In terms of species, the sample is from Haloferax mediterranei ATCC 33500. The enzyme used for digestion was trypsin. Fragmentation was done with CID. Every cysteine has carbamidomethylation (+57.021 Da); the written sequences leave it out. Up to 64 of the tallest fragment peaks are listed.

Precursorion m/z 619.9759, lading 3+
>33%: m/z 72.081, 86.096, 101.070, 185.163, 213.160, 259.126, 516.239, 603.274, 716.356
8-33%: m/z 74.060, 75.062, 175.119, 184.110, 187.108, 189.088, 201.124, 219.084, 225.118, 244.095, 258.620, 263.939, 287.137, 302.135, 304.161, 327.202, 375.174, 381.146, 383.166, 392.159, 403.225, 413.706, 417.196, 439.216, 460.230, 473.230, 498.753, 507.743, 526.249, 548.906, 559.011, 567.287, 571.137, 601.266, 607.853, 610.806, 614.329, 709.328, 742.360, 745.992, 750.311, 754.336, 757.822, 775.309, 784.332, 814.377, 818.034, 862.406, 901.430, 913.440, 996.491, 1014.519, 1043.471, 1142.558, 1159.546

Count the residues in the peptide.
Its length is 16 residues.

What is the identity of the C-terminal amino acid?
Arginine (R)

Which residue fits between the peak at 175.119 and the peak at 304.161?
That is a gap of 129.042, so it matches glutamate (E) (residue mass 129.043).

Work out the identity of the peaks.
y1 +R at 175.119, y2 +E at 304.161, y4 +PD at 516.239, y4++ at 258.620, y5 +S at 603.274, y5++ at 302.135, y6 +L at 716.356, y8++ +TQ at 473.230, y10 +DV at 1159.546, y12++ +EE at 709.328, b2 +VL at 213.160, b7 at 814.377, b8 +V at 913.440, b9 +T at 1014.519, b10 +Q at 1142.558, y2-NH3 at 287.137, y7-H2O++ at 413.706, y13-H2O++ at 757.822, b9-H2O at 996.491, a2 at 185.163, internal VT at 201.124, immonium V at 72.081, immonium T at 74.060, immonium L/I at 86.096, immonium Q at 101.070

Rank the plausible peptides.
VLLDEEDVTQLSPDER
Probability correct: 0.99
Other contenders: none found

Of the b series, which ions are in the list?
b2, b7, b8, b9 and b10.

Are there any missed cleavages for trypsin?
No site was missed.

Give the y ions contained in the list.
y1, y2, y4, y5, y6, y8, y10 and y12.

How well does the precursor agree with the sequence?
We calculate m/z 619.9741, so the error is +3.0 ppm.